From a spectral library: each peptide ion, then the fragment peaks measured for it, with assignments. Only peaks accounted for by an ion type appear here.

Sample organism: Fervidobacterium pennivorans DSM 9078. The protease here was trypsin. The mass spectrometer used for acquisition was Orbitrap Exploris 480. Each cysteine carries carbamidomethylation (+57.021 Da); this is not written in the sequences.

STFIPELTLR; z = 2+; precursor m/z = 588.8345
120.081 999 imm(F)
161.092 67 a2
171.077 73 b2-H2O
175.119 153 y1
187.144 88 internal LT-CO
189.087 80 b2
197.128 49 internal LT-H2O
215.139 115 internal LT
227.102 42 internal PE
243.134 53 internal EL
249.123 85 internal TF
318.145 347 b3-H2O
336.156 104 b3
364.719 75 y6++
502.335 60 y4
711.400 40 y6-NH3
728.429 799 y6
841.517 74 y7
988.584 81 y8
Chance of being right: 99%

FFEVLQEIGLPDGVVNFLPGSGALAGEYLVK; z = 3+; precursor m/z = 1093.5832
120.081 123 imm(F)
147.113 57 y1
155.082 31 internal PG
213.086 31 internal PD
214.118 74 internal VN
234.124 37 internal NF-CO
242.149 30 internal LQ
246.181 39 y2
262.119 40 internal NF
267.149 54 a2
270.108 91 internal PDG
295.144 68 b2
361.187 49 internal VNF
369.176 94 internal PDGV
370.171 62 internal PGSGA
371.191 46 internal LQE
375.202 32 internal NFL
376.183 36 internal FEV
424.186 133 b3
468.245 81 internal PDGVV
483.255 48 internal PGSGAL
522.329 46 y4
523.251 88 b4
582.287 107 internal PDGVVN
631.343 184 y13++
636.339 55 b5
708.392 111 y6
764.397 48 b6
779.429 107 y7
875.431 35 b7-H2O
892.516 56 y8
893.434 124 b7
963.549 32 y9
988.513 31 b8-H2O
1006.523 81 b8
1020.571 71 y10
1063.542 105 b9
1107.599 45 y11
1164.620 82 y12
1176.631 120 b10
1243.656 35 y13-H2O
1261.677 999 y13
1374.760 98 y14
1635.872 39 y16
Chance of being right: 99%

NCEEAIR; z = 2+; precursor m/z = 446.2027
133.043 152 imm(C(cam))
158.093 145 y1-NH3
175.119 926 y1
247.085 84 a2
258.054 68 b2-NH3
271.177 90 y2-NH3
275.081 194 b2
288.202 247 y2
359.240 452 y3
470.272 235 y4-H2O
488.283 999 y4
599.313 246 y5-H2O
617.325 904 y5
777.353 187 y6
Chance of being right: 99%